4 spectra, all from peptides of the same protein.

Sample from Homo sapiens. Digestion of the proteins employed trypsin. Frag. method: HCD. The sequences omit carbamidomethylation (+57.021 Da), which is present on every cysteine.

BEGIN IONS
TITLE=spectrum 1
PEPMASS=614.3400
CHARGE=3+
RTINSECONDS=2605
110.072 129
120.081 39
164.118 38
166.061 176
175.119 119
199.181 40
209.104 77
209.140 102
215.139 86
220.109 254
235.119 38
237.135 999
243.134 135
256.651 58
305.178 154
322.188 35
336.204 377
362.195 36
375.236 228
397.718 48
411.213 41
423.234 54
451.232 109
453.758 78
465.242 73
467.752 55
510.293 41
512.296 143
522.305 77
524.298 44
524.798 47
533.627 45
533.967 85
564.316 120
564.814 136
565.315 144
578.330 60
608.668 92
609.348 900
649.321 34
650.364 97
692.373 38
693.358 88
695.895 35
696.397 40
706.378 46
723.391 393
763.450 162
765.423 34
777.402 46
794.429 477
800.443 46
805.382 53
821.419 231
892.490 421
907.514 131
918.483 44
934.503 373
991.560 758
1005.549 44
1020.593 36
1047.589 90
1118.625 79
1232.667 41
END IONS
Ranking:
1. LQ[Deamidated]AHLEQLLANPHSLR 0.99
Fragment matches:
175.119	y1 +R
375.236	y3 +SL
512.296	y4 +H
256.651	y4^2
609.348	y5 +P
305.178	y5^2
723.391	y6 +N
794.429	y7 +A
397.718	y7^2
907.514	y8 +L
1020.593	y9 +L
695.895	y12^2 +LEQ
243.134	b2 +LQ[Deamidated]
451.232	b4 +AH
564.316	b5 +L
693.358	b6 +E
821.419	b7 +Q
411.213	b7^2
934.503	b8 +L
467.752	b8^2
1047.589	b9 +L
524.298	b9^2
1118.625	b10 +A
1232.667	b11 +N
777.402	b14^2 +PHS
215.139	a2
423.234	a4
608.668	prec-NH3^3
209.104	int(AH)
235.119	int(PH)
322.188	int(AHL)
110.072	imm. H
524.798	b9^2 13C
696.397	y12^2 13C
Likely interfering peptide: VHVELQFTVR [z=2] - b2 237.135, b3 336.204, y4 522.305, b5 578.330, y5 650.364, y6 763.450, y7 892.490, y8 991.560

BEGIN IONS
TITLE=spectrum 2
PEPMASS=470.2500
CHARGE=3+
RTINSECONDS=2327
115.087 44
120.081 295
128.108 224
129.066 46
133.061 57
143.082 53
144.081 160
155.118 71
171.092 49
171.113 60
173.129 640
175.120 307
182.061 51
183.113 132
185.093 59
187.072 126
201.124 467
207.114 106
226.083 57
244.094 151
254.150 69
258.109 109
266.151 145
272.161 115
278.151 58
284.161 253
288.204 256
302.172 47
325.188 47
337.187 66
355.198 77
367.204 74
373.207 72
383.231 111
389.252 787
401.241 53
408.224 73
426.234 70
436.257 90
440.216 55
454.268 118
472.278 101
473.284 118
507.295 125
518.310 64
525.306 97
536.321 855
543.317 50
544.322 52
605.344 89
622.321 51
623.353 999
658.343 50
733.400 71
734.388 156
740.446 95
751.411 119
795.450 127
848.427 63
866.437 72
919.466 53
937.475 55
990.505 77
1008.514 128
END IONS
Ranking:
1. VTTVAADQSFTIR 0.90
Fragment matches:
175.120	y1 +R
288.204	y2 +I
389.252	y3 +T
536.321	y4 +F
623.353	y5 +S
751.411	y6 +Q
866.437	y7 +D
937.475	y8 +A
1008.514	y9 +A
201.124	b2 +VT
302.172	b3 +T
401.241	b4 +V
472.278	b5 +A
543.317	b6 +A
658.343	b7 +D
518.310	y4-H2O
605.344	y5-H2O
733.400	y6-H2O
734.388	y6-NH3
367.204	y6-H2O^2
848.427	y7-H2O
919.466	y8-H2O
990.505	y9-H2O
183.113	b2-H2O
284.161	b3-H2O
383.231	b4-H2O
454.268	b5-H2O
525.306	b6-H2O
173.129	a2
115.087	int(AA-CO)
143.082	int(AA)
171.113	int(VA)
187.072	int(AD)
244.094	int(DQ)
254.150	int(TVA-H2O)
258.109	int(AAD)
272.161	int(TVA)
373.207	int(TTVA)
120.081	imm. F

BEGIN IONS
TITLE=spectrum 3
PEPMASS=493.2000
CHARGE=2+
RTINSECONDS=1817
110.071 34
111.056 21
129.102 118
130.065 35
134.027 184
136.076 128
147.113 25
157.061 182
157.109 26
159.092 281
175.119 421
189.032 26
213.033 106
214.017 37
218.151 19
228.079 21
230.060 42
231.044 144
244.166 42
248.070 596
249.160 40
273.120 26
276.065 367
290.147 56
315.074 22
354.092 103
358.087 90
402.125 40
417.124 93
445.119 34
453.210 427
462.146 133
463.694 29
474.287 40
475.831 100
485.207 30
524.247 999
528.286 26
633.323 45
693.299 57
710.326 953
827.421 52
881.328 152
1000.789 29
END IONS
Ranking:
1. N[Deamidated]CWAYDR 0.90
Fragment matches:
175.119	y1 +R
290.147	y2 +D
453.210	y3 +Y
524.247	y4 +A
710.326	y5 +W
276.065	b2 +N[Deamidated]C
462.146	b3 +W
157.109	y1-H2O
273.120	y2-NH3
693.299	y5-NH3
445.119	b3-NH3
248.070	a2
136.076	imm. Y
159.092	imm. W

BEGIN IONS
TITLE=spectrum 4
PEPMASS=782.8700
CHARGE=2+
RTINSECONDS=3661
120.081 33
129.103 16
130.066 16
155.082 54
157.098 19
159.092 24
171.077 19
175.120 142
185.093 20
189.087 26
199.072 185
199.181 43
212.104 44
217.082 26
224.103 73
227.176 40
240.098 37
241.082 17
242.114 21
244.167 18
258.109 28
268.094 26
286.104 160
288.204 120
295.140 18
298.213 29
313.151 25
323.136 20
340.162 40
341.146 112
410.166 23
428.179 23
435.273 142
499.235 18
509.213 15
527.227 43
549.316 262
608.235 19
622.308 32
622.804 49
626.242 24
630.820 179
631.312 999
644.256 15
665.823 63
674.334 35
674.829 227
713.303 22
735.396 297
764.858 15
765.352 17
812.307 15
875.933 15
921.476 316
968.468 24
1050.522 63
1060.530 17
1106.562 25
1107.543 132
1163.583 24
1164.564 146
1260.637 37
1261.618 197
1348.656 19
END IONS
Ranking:
1. DTSPGGQ[Deamidated]WWNFLR 0.90
Fragment matches:
175.120	y1 +R
288.204	y2 +L
435.273	y3 +F
549.316	y4 +N
735.396	y5 +W
921.476	y6 +W
1050.522	y7 +Q[Deamidated]
1107.543	y8 +G
1164.564	y9 +G
1261.618	y10 +P
631.312	y10^2
1348.656	y11 +S
674.829	y11^2
217.082	b2 +DT
644.256	b7
622.804	y10-NH3^2
665.823	y11-H2O^2
199.072	b2-H2O
286.104	b3-H2O
626.242	b7-H2O
189.087	a2
155.082	int(PG)
157.098	int(SP-CO)
185.093	int(SP)
212.104	int(PGG)
224.103	int(SPG-H2O)
242.114	int(SPG)
341.146	int(PGGQ[Deamidated])
527.227	int(PGGQ[Deamidated]W)
713.303	int(PGGQ[Deamidated]WW)
120.081	imm. F
159.092	imm. W

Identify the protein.
Ephrin type-A receptor 1 (EPHA1, P21709).

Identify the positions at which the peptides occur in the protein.
VTTVAADQSFTIR (145-157), DTSPGGQWWNFLR (660-672), NCWAYDR (861-867), LQAHLEQLLANPHSLR (876-891).

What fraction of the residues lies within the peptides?
Coverage = 49/976 residues = 5%.